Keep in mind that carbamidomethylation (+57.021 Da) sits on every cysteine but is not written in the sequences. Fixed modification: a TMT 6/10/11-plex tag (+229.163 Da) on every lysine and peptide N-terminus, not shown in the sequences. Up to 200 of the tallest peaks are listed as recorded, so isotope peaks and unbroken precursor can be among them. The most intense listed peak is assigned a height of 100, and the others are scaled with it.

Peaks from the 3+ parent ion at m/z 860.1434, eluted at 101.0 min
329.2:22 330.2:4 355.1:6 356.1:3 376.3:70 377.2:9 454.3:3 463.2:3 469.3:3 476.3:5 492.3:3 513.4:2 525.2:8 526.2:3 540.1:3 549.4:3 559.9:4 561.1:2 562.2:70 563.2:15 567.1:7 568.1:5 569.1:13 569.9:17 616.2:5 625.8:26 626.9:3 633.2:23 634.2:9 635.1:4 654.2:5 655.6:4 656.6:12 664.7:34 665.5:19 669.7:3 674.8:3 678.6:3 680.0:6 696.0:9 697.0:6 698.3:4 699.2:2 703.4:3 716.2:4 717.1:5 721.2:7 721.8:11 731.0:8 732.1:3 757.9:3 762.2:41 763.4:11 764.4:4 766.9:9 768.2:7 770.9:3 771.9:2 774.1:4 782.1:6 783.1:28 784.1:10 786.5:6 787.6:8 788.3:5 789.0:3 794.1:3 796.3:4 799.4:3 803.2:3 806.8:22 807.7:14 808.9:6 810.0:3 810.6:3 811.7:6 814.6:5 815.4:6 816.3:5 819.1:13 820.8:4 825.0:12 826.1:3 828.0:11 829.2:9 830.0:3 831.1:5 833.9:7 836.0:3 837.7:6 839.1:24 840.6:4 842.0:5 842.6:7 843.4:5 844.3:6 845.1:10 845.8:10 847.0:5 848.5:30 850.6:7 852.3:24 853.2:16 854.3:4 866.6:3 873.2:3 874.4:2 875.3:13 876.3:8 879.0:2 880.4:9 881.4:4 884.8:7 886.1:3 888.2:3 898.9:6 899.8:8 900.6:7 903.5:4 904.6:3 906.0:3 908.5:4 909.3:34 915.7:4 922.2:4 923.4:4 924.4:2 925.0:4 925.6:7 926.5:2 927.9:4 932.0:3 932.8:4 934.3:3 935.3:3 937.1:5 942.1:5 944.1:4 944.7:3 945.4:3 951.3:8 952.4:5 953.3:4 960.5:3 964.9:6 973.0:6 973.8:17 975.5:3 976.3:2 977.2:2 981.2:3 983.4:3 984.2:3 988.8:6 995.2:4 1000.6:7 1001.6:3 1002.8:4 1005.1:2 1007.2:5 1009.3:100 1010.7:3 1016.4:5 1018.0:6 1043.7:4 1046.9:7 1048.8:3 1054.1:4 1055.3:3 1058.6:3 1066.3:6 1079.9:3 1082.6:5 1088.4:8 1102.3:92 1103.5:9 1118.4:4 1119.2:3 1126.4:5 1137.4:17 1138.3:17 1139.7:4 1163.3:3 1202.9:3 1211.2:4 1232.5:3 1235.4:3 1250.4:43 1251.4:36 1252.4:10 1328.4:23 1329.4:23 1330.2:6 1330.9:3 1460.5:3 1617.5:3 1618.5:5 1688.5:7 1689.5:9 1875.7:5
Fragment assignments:
329.2,b1
376.3,y1
377.2,y1 M+1
525.2,b3
526.2,b3 M+1
562.2,y2
563.2,y2 M+1
569.1,b9^2
625.8,b10^2
633.2,y3
634.2,y3 M+1
654.2,b4
664.7,y9^2
721.8,b12-H2O^2 or y10^2
762.2,y4
763.4,y4 M+1
783.1,b5
784.1,b5 M+1
852.3,b14^2 or a6
875.3,y5
876.3,y5 M+1
880.4,b6
881.4,b6 M+1
899.8,b15-H2O^2
909.3,b15^2
951.3,b7
952.4,b7 M+1
973.8,b16^2
1009.3,b17^2
1102.3,b18^2
1118.4,y7
1119.2,y7 M+1
1137.4,b9
1250.4,b10
1251.4,b10 M+1
1328.4,y9
Best hit: VPVEEPAGELPLNEIEAWK (0.99)
PTMs: only the fixed ones; Calculated monoisotopic mass: 2577.4096 Da; Precursor mass error: -0.5 ppm; Intensity explained: 49%; Cleavages seen: 14 of 18; Measured neutral mass: 2577.408 Da; Stretches of unproven order: P2-V3, G8-E9, P11-L12, N13-E14

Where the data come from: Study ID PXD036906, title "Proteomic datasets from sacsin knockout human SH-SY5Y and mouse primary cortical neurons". In terms of species, the sample is from Mus musculus. Protease: trypsin. Fragmentation was done with CID. Fragment tolerance: 0.5 m/z.